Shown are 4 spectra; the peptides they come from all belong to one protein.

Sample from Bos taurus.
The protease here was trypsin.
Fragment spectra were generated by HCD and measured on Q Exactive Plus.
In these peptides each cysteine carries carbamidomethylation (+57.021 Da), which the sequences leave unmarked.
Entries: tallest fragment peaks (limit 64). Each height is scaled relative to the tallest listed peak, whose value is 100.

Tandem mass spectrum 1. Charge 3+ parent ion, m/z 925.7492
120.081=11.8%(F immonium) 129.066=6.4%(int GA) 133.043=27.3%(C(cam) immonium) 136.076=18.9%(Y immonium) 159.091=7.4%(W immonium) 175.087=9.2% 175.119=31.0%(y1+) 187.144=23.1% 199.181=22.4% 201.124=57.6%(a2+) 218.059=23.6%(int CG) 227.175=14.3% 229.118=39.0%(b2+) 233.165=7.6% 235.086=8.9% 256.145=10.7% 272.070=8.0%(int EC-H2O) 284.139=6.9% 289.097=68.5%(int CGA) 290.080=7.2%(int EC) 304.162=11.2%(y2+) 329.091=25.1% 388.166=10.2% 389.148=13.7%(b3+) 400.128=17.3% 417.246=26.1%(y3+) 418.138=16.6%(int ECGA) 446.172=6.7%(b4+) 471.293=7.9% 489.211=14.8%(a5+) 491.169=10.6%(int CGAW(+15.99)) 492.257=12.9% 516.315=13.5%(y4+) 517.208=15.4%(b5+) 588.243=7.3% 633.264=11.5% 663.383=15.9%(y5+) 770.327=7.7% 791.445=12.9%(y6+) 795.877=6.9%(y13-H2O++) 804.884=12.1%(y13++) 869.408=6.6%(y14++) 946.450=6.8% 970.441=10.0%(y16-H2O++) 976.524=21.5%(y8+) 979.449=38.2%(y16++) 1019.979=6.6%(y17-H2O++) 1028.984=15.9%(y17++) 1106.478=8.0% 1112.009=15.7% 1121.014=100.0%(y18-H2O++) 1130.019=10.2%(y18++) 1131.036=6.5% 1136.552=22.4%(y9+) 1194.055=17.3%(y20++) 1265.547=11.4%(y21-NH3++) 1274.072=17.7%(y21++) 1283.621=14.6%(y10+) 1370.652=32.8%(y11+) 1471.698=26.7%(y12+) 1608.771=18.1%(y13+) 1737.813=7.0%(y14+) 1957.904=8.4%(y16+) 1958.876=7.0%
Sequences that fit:
* VECGAW(+15.99)VGYEHTSFCGQQFVLER | 90%

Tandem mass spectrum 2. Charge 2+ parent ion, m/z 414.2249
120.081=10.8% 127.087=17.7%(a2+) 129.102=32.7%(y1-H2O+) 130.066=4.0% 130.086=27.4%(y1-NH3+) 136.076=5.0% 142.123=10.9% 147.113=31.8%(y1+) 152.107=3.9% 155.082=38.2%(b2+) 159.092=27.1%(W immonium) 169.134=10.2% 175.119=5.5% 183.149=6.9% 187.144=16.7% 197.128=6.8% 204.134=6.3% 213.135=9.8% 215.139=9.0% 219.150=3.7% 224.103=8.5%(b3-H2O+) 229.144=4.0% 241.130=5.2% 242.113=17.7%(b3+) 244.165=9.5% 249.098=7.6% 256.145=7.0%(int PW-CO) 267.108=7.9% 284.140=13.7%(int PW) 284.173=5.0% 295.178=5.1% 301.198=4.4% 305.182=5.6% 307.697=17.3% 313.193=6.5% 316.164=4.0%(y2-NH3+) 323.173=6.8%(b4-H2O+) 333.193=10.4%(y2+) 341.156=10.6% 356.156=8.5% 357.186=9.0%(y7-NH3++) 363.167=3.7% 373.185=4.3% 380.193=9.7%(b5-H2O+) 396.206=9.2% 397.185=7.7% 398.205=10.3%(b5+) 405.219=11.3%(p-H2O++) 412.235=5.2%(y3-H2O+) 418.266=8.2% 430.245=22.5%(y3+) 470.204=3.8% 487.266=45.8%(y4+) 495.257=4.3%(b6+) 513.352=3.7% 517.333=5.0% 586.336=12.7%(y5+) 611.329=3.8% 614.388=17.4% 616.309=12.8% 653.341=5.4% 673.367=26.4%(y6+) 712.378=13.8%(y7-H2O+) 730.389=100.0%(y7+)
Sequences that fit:
* PGSVGPWK | 99%

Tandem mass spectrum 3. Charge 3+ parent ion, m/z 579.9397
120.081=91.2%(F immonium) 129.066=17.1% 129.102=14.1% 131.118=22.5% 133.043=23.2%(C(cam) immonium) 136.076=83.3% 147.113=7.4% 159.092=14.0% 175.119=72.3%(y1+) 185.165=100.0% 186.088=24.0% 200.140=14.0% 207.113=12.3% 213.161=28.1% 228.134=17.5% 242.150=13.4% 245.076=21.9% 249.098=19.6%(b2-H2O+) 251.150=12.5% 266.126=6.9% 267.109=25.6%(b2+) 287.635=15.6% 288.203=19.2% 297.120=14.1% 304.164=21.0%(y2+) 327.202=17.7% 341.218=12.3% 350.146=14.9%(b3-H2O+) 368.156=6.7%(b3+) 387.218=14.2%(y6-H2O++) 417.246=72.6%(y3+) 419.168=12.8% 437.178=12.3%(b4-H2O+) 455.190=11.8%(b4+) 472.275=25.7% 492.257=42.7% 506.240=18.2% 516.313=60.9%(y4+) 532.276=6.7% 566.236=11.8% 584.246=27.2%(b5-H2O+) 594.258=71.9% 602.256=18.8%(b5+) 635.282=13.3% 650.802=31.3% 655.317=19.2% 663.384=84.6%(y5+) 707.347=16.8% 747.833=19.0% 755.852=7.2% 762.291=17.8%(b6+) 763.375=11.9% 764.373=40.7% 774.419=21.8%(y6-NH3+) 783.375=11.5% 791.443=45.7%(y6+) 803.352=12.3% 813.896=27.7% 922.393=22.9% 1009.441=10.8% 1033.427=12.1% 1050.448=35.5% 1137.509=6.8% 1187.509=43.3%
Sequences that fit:
* EHTSFCGQQFVLER | 99%

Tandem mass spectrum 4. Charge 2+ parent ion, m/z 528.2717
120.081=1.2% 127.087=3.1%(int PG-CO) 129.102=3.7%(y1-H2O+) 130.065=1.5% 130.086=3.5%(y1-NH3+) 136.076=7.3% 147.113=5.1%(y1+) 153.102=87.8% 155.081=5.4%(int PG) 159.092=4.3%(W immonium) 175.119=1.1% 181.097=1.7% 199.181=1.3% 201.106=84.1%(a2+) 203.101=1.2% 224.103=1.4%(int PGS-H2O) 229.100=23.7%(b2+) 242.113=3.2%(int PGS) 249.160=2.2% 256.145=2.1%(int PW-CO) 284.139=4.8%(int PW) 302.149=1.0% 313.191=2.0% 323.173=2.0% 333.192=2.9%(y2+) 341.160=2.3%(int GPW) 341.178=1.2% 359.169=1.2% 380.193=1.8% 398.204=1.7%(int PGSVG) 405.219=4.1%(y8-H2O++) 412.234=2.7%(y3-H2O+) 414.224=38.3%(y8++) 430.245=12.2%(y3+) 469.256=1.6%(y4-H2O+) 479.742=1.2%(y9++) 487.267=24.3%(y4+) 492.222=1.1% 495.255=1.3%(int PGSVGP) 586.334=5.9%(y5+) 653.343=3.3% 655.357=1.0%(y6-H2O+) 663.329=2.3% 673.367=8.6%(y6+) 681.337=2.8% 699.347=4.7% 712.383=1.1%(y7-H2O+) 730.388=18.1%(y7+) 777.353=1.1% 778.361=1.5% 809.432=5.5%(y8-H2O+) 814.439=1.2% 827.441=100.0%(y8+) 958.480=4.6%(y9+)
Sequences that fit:
* PMPGSVGPWK | 99%

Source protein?
Beta-crystallin A3 (CRYBA1, P11843).

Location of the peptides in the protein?
PMPGSVGPWK (23-32), PGSVGPWK (25-32), VECGAWVGYEHTSFCGQQFVLER (68-90), EHTSFCGQQFVLER (77-90).

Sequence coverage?
15% coverage, from 33 of 215 residues.